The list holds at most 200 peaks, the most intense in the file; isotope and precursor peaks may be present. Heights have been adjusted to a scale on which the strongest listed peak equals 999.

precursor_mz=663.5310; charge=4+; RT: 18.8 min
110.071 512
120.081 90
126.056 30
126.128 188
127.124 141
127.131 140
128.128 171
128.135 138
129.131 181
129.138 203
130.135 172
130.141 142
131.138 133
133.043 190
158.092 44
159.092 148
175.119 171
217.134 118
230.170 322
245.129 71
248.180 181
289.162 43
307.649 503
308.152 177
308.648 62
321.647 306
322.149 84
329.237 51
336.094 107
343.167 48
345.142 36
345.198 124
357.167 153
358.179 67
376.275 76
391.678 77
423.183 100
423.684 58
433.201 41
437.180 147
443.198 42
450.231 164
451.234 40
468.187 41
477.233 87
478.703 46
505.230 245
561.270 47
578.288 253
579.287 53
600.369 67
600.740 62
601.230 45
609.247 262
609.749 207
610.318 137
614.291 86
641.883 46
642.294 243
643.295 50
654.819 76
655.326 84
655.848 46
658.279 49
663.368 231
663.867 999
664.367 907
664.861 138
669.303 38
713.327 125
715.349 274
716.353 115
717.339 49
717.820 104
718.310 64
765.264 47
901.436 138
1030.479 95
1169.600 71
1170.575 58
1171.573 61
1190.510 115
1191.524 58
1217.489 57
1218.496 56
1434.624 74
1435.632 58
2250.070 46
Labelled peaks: 175.119: y1 +R; 450.231: y4 +STS; 578.288: y5 +Q; 715.349: y6 +H; 358.179: y6^2; 901.436: y7 +W; 1030.479: y8 +E; 1190.510: y9 +C[+57.0215]; 1434.624: y11 +PF; 717.820: y11^2; 345.198: b1 +[+229.1629]-D; 505.230: b2 +C[+57.0215]; 642.294: b3 +H; 321.647: b3^2; 713.327: b4 +A; 357.167: b4^2; 437.180: b5^2 +C[+57.0215]; 1217.489: b8 +TQD; 609.247: b8^2; 158.092: y1-17; 245.129: y2-17; 433.201: y4-17; 561.270: y5-17; 478.703: b6-18^2; 600.740: b8-17^2; 477.233: a2; 614.291: a3; 345.142: int(TQD); 110.071: immonium H; 120.081: immonium F; 133.043: immonium C(cam); 159.092: immonium W; 230.170: whole tag; 126.128: reporter ion; 127.124: reporter ion; 127.131: reporter ion; 128.128: reporter ion; 128.135: reporter ion; 129.131: reporter ion; 129.138: reporter ion; 130.135: reporter ion; 130.141: reporter ion; 131.138: reporter ion; 322.149: b3^2 isotope; 451.234: y4 isotope; 579.287: y5 isotope; 609.749: b8^2 isotope; 643.295: b3 isotope; 716.353: y6 isotope; 1218.496: b8 isotope; 1435.632: y11 isotope
Putative IDs:
* [+229.1629]-DC[+57.0215]HAC[+57.0215]TQDPFC[+57.0215]EWHQSTSR 99%
Molecular formula: C106[13C]4H160N33[15N]O37S3 | Intensity explained: 59% | Bond coverage: 13 of 18 | Protein: Multiple epidermal growth factor-like domains protein 8 (MEGF8, Q7Z7M0) | Protein positions: 906-924 | Organism: Homo sapiens | Measured neutral mass: 2650.095 Da | Order not shown by the fragments: T6-D8, P9-F10, S16-S18

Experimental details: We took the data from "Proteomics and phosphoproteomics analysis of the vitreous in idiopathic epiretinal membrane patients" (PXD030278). Sample source (organism): Homo sapiens. Sample details: material: vitreous humor. The proteins were cleaved with trypsin. The fragmentation method was HCD, and the measurements were made on Orbitrap Exploris 480.